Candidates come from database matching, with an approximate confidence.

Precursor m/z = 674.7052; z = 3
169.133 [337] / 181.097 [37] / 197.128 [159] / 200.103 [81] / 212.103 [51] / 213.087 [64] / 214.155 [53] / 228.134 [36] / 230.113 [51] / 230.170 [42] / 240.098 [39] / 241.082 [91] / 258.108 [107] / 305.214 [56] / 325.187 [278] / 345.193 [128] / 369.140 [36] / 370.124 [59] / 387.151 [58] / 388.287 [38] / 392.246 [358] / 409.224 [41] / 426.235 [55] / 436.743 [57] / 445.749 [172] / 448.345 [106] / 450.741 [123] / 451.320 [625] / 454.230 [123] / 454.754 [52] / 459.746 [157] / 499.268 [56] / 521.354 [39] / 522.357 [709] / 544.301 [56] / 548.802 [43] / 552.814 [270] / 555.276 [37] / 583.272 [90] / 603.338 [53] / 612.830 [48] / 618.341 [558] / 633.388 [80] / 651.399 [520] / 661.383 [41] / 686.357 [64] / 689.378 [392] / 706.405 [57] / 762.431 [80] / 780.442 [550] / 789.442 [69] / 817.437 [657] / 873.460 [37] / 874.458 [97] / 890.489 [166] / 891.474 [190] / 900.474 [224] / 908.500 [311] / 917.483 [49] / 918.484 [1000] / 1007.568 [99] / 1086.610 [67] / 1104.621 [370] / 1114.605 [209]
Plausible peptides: {"(+304.21)-SPEAQTPVQEEAK(+304.21)": "near certain"}
Mods: a TMTpro tag on the N-terminus and a TMTpro tag on K13
Error: +0.6 ppm
Intensity explained: 86%
Bonds covered: 11 of 12
Organism: Mus musculus
Precursor neutral mass: 2021.094 Da
Peak assignments:
169.13: PV-CO internal
197.13: PV internal
200.10: AQ internal
212.10: QT-H2O internal
228.13: VQ internal
230.11: QT internal
240.10: QE-H2O internal
258.11: QE internal
305.21: intact tag
325.19: PVQ internal
369.14: QEE-H2O internal
387.15: QEE internal
392.25: b1
426.24: QTPV internal
445.75: y5-H2O^2
451.32: y1
454.23: PVQE internal
454.75: y5^2
522.36: y2
544.30: y7-NH3^2
552.81: y7^2
583.27: PVQEE internal
603.34: y8^2
618.34: b3
633.39: y3-H2O
651.40: y3
661.38: a4
689.38: b4
762.43: y4-H2O
780.44: y4
789.44: a5
817.44: b5
890.49: y5-H2O
891.47: y5-NH3
900.47: b6-H2O
908.50: y5
918.48: b6
1007.57: y6
1086.61: y7-H2O
1104.62: y7
1114.61: b8

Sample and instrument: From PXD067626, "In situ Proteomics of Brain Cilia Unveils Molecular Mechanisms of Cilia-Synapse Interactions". Sample origin: Mus musculus. Sample conditions: extract: streptavidin-enriched biotinylated proteins; fraction: fraction 2. Enzyme: trypsin. Spectra were acquired by HCD fragmentation.